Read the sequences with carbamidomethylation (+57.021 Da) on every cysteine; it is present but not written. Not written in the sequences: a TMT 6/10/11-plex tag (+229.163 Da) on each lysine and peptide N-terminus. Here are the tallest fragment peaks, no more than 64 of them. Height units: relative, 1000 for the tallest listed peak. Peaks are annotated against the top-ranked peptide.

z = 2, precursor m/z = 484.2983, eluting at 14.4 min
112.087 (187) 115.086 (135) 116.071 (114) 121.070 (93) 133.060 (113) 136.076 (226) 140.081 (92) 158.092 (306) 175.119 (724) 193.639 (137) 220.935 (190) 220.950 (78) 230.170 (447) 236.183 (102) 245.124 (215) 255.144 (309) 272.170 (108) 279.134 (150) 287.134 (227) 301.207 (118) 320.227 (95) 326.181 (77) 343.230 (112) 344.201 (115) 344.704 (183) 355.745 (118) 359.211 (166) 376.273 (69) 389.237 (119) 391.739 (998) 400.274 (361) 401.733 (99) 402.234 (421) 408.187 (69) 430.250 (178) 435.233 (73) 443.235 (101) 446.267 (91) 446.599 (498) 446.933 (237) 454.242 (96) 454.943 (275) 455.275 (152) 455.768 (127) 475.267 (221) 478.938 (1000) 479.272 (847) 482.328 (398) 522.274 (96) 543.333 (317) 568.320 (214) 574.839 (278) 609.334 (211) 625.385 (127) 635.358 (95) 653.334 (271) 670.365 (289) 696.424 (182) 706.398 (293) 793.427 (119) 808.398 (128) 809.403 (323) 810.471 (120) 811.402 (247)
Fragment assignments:
y1 +R 175.12
y2 +P 272.17
y5 +PQA 568.32
b1 +A 301.21
b2 +V 400.27
b4 +PQ 625.39
b5 +A 696.42
y1-17 158.09
y2-17 255.14
y3-17 326.18
y4-17 454.24
immonium R-17 112.09
intact tag 230.17
Matches:
1) AVPQAPR, 0.95
Formula: C40[13C]4H75N12[15N]O11
Bonds covered: 5 of 6
From protein: Sulfurtransferase (DQK91_03930, A0A6P1ZP91)
Precursor neutral mass: 966.582 Da
Stretches of unproven order: P3-Q4

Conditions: The sample derives from Oceanidesulfovibrio marinus. Experimental condition: run type: fraction series; strain: CS1; material: cells. The sample was digested using trypsin. Acquisition details: instrument Q Exactive Plus, fragmentation HCD.